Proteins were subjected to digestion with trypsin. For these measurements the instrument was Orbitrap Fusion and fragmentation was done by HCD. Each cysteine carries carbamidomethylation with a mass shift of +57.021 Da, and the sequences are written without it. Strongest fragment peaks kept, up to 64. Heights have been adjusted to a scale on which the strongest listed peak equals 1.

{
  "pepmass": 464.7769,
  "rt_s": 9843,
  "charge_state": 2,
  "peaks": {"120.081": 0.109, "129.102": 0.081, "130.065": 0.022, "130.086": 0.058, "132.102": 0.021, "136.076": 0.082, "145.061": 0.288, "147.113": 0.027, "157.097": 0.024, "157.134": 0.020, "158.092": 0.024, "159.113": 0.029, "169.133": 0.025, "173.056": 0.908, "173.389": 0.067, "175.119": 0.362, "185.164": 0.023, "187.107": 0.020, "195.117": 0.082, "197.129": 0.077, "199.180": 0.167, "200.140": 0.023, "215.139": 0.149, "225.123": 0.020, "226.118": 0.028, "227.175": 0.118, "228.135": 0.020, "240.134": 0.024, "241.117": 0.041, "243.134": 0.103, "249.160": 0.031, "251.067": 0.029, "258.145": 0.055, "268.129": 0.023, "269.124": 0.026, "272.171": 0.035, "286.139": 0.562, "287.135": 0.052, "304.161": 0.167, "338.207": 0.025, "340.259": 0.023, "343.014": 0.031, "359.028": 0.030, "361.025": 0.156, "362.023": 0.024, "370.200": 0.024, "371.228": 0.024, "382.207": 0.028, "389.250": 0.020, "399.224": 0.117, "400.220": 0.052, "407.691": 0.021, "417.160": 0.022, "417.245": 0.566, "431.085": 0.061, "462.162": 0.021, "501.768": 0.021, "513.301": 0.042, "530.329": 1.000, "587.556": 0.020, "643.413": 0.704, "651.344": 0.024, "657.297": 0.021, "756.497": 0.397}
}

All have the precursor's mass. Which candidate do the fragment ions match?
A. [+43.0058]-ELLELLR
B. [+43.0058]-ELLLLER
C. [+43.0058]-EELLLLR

B = [+43.0058]-ELLLLER.

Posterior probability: 0.90
What each peak is: 145.06: a(1), 158.09: y(1)-NH3, 173.06: b(1), 175.12: y(1), 199.18: internal LL-CO, 215.14: internal LE-CO, 225.12: internal LE-H2O, 227.18: internal LL, 243.13: internal LE, 258.15: a(2), 268.13: b(2)-H2O, 286.14: b(2), 287.14: y(2)-NH3, 304.16: y(2), 340.26: internal LLL, 371.23: a(3), 399.22: b(3), 400.22: y(3)-NH3, 417.25: y(3), 513.30: y(4)-NH3, 530.33: y(4), 643.41: y(5), 756.50: y(6)